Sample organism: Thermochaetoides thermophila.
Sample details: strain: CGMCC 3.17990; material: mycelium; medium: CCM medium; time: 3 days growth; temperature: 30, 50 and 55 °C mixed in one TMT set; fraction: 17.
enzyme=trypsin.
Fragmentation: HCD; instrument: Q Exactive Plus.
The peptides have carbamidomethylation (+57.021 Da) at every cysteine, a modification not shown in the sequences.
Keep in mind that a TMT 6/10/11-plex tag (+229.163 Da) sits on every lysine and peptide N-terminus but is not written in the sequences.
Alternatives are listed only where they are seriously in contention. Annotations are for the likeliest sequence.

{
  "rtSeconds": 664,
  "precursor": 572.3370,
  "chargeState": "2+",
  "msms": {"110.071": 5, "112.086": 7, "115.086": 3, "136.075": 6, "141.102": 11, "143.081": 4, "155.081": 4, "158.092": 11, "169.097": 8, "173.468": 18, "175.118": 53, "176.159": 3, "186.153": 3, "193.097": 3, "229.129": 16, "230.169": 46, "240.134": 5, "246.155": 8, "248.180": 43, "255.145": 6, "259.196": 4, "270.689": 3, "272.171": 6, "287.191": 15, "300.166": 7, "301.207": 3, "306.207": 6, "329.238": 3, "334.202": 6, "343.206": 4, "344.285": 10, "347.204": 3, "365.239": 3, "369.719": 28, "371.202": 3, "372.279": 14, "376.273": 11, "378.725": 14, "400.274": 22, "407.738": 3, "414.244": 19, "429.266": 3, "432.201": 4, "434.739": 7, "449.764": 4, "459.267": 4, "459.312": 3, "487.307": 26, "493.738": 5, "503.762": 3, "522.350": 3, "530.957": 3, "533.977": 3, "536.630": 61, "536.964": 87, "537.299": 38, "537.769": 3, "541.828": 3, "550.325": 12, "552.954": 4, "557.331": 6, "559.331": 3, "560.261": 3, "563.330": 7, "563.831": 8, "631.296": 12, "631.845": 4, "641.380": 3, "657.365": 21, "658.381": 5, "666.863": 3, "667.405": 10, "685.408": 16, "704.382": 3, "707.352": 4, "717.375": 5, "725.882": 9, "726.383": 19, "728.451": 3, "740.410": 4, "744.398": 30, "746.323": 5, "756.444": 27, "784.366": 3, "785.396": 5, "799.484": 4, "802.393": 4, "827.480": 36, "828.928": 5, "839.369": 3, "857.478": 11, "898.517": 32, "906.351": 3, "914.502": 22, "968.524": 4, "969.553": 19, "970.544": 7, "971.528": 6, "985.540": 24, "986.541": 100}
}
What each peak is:
immonium R-NH3	112.086
y(1)-NH3+	158.092
y(1)+	175.118
y(2)-NH3+	229.129
cleaved tag	230.169
y(2)+	246.155
a(1)+	259.196
b(1)+	287.191
y(3)-NH3+	300.166
y(4)-NH3+	371.202
a(2)+	372.279
b(2)+	400.274
y(5)+	459.267
a(3)+	459.312
b(3)+	487.307
p-H2O++	563.330
p-H2O++ iso1	563.831
y(7)+	657.365
b(5)+	685.408
y(8)-H2O+	726.383
a(6)+	728.451
y(8)+	744.398
b(6)+	756.444
a(7)+	799.484
b(7)+	827.480
y(9)+	857.478
b(8)+	898.517
b(9)+	969.553
Candidate sequences: {"GISPTAAAAR": "99%"}
Mods: only the fixed ones | Elemental formula: C46[13C]4H87N14[15N]O15 | Precursor error: -1.4 ppm | Share of listed intensity explained: 39% | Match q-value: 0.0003 | Protein match: Putative cell fusion protein (CTHT_0014600, G0S1S1) | Location: 1136-1145 | Taxon: Chaetomium thermophilum | Neutral mass: 1142.659 Da | Order not fixed by the main ion series: P4-T5